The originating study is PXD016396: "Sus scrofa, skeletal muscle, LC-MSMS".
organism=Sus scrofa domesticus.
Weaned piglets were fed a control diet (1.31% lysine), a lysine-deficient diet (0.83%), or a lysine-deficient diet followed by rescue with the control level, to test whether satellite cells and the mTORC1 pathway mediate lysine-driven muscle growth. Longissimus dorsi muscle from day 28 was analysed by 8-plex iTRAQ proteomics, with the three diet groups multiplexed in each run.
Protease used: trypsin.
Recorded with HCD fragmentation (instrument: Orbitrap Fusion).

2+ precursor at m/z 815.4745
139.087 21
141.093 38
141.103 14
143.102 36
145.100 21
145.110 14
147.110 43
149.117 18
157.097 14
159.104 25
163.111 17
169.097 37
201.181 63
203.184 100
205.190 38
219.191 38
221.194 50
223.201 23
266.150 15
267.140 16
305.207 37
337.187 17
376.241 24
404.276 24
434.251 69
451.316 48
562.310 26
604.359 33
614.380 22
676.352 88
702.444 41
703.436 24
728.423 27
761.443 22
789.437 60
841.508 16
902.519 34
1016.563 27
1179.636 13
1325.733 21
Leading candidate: [iTRAQ8plex]-EQNIINYK[iTRAQ8plex] - very strong
Elemental formula: C59[13C]14H120N18[15N]2O21; Error: -0.2 ppm; Bond coverage: 7 of 7; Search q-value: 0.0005; Specificity: one end was not made by the enzyme; Residues whose order the peaks leave open: none
What each peak is:
139.087 21 unassigned
141.093 38 unassigned
141.103 14 unassigned
143.102 36 unassigned
145.100 21 unassigned
145.110 14 unassigned
147.110 43 unassigned
149.117 18 unassigned
157.097 14 unassigned
159.104 25 unassigned
163.111 17 unassigned
169.097 37 unassigned
201.181 63 unassigned
203.184 100 unassigned
205.190 38 unassigned
219.191 38 unassigned
221.194 50 unassigned
223.201 23 unassigned
266.150 15 unassigned
267.140 16 unassigned
305.207 37 unassigned
337.187 17 unassigned
376.241 24 unassigned
404.276 24 unassigned
434.251 69 b1
451.316 48 y1
562.310 26 b2
604.359 33 unassigned
614.380 22 y2
676.352 88 b3
702.444 41 unassigned
703.436 24 unassigned
728.423 27 y3
761.443 22 a4
789.437 60 b4
841.508 16 y4
902.519 34 b5
1016.563 27 b6
1179.636 13 b7
1325.733 21 unassigned